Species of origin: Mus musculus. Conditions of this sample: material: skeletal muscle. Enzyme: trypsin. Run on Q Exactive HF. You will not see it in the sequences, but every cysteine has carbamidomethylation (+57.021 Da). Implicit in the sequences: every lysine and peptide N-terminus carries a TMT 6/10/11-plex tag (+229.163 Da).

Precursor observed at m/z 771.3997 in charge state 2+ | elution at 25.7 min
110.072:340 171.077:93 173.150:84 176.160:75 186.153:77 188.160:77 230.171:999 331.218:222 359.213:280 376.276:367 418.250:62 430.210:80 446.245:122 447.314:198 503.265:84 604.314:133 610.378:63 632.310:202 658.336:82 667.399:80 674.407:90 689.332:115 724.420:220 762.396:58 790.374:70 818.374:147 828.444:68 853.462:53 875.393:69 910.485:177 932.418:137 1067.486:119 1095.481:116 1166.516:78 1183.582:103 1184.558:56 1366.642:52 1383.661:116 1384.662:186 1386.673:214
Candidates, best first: {"ESGEGQ(+0.98)GGYAK": "very strong"}
Modified residues: deamidation on Q6
Elemental formula: C60[13C]8H106N14[15N]2O24
Theoretical neutral mass: 1540.7775 Da
Mass error: +4.8 ppm
Intensity explained: 72%
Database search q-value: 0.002
Source protein: NAD(P) transhydrogenase, mitochondrial (Nnt, Q61941)
Location: 280-290
Taxon: Mus musculus
Peak identities:
110.072 340 ?
171.077 93 ?
173.150 84 ?
176.160 75 ?
186.153 77 ?
188.160 77 ?
230.171 999 tag ion
331.218 222 a1
359.213 280 b1
376.276 367 y1
418.250 62 a2
430.210 80 ?
446.245 122 b2
447.314 198 y2
503.265 84 b3
604.314 133 a4
610.378 63 y3
632.310 202 b4
658.336 82 ?
667.399 80 y4
674.407 90 ?
689.332 115 b5
724.420 220 y5
762.396 58 precursor-H2O(2+)
790.374 70 a6
818.374 147 b6
828.444 68 ?
853.462 53 y6
875.393 69 b7
910.485 177 y7
932.418 137 b8
1067.486 119 a9
1095.481 116 b9
1166.516 78 b10
1183.582 103 y10
1184.558 56 ?
1366.642 52 ?
1383.661 116 ?
1384.662 186 ?
1386.673 214 ?